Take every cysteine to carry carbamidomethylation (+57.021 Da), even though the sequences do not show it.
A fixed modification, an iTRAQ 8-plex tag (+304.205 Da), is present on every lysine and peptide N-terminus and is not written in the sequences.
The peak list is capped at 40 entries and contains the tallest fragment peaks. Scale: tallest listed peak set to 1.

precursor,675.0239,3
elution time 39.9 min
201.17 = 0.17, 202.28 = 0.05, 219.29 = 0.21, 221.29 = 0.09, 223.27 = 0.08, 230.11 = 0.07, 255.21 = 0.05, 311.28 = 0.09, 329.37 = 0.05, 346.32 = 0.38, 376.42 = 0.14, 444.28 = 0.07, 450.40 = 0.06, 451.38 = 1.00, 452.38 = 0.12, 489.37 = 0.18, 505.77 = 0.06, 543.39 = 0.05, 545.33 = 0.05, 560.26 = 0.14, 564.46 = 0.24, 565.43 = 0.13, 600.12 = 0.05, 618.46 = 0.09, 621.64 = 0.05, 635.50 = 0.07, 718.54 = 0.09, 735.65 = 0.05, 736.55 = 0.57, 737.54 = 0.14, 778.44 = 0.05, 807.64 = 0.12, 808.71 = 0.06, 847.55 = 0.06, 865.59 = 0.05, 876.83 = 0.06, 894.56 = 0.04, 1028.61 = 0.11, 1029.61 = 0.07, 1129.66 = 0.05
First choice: AIECSYTSADGLK
P(correct): 99%
Formula: C73[13C]14H143N21[15N]2O29S
Calculated monoisotopic mass: 2022.0553 Da
Neutral mass: 2022.050 Da
What each peak is: {"y3^2+": 311.28, "b1": 376.42, "y1": 451.38, "y1 13C": 452.38, "b2 or y7-H2O^2+": 489.37, "b6-H2O^2+": 505.77, "y2": 564.46, "b3": 618.46, "y3": 621.64, "b9-H2O^2+": 635.50, "y4-H2O": 718.54, "y4": 736.55, "y4 13C": 737.54, "b4": 778.44, "y5": 807.64, "y5 13C": 808.71, "b5-H2O": 847.55, "b5": 865.59, "y6": 894.56, "b6": 1028.61, "b6 13C": 1029.61, "b7": 1129.66}

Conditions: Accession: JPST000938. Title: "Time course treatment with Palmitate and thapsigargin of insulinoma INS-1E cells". Species sampled: Rattus rattus. Recorded for this sample: material: INS-1E insulinoma cells; strain: INS-1E. Digest: trypsin. Instrument: LTQ Orbitrap Velos; fragmentation: CID. Low-resolution MS/MS; allow 0.5 m/z on fragment masses.